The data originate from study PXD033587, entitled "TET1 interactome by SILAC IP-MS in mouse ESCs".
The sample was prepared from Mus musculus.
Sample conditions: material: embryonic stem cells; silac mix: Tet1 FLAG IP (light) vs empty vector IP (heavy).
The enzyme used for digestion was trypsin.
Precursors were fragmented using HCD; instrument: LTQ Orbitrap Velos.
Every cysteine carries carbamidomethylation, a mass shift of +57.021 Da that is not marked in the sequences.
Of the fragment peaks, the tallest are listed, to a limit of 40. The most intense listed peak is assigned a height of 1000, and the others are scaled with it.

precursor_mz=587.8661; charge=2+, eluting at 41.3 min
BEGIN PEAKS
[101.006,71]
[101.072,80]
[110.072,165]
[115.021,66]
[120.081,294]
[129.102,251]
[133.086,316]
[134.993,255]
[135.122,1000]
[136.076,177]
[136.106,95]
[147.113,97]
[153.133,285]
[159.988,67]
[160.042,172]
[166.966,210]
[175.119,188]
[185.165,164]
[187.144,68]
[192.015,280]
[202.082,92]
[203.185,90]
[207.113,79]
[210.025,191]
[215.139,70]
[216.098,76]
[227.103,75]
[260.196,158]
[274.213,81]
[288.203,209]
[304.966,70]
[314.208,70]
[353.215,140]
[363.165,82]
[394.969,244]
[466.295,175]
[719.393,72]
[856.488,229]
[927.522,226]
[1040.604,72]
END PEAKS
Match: K[Label:13C(6)]LAYQVLAEK[Label:13C(6)], 99%
Modifications: a heavy SILAC label on K1 and a heavy SILAC label on K10; Calculated monoisotopic mass: 1173.7160 Da; Intensity explained: 38%; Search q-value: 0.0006; Protein: Non-SMC condensin I complex, subunit G (Ncapg, E9PWG6); Observed mass: 1173.718 Da
Peaks accounted for:
m/z 101.072: immonium Q
m/z 135.122: y1-H2O
m/z 136.076: immonium Y
m/z 136.106: y1-NH3
m/z 153.133: y1
m/z 353.215: y3
m/z 363.165: int AYQ
m/z 466.295: y4
m/z 856.488: y7
m/z 927.522: y8
m/z 1040.604: y9